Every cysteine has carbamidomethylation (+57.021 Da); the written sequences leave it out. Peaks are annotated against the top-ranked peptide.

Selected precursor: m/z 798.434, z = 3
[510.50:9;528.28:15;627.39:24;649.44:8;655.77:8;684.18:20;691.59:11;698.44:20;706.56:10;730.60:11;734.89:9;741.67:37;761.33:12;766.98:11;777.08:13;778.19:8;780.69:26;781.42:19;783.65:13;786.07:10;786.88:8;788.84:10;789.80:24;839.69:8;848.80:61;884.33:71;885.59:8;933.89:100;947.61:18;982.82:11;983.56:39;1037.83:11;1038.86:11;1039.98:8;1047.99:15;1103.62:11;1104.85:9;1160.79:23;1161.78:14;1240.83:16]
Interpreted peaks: y4+ (510.50), y9+ (1037.83), y12++ (684.18), y13++ (741.67), y15++ (848.80), y16++ (884.33), y17++ (933.89), y19++ (1047.99), b5+ (528.28), b7+ (698.44), y15-H2O++ (839.69), b6+ or y11++ (627.39)
ID: ADLEVVAVN[Deamidated]DLTDNKTLAHLLK (prob. 0.50); or ADLEVVAVNDLTDN[Deamidated]KTLAHLLK (prob. 0.35)

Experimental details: The sample: organism: Homo sapiens; material: ancient dental calculus; protein fraction: insoluble (GuHCl). Peptides were generated by digestion with trypsin. Expect fragment mass errors of up to 0.5 m/z.